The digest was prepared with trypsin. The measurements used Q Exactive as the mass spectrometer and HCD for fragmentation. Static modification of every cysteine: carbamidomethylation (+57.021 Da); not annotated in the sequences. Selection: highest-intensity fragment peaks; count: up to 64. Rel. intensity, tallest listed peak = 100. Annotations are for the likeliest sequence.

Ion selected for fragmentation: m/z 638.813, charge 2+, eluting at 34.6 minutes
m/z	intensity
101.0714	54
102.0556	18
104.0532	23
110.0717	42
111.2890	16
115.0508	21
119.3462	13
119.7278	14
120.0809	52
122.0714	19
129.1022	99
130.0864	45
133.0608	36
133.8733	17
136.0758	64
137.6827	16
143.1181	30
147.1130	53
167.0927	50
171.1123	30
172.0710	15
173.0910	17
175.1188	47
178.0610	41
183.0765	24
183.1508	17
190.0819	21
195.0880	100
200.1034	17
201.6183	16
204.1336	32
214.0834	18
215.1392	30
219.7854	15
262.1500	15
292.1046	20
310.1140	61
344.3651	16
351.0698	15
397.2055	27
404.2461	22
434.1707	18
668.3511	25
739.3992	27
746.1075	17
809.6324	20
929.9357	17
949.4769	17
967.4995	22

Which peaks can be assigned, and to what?
110.0717 immonium H, 129.1022 y1-H2O, 130.0864 y1-NH3, 136.0758 immonium Y, 147.1130 y1, 167.0927 a2, 195.0880 b2, 292.1046 b3-H2O, 310.1140 b3, 397.2055 y3, 668.3511 y6, 739.3992 y7, 967.4995 y9

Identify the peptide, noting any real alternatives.
GHDIDATGLSYK
Confidence: almost certain

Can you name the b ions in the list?
b2 and b3.

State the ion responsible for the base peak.
m/z 195.0880: b2, the first 2 residues (GH), charge 1+.

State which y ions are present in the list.
y1, y3, y6, y7 and y9.

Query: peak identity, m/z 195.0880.
The peak at m/z 195.0880 is assigned to b2, which represents the first 2 residues (GH), charge 1+.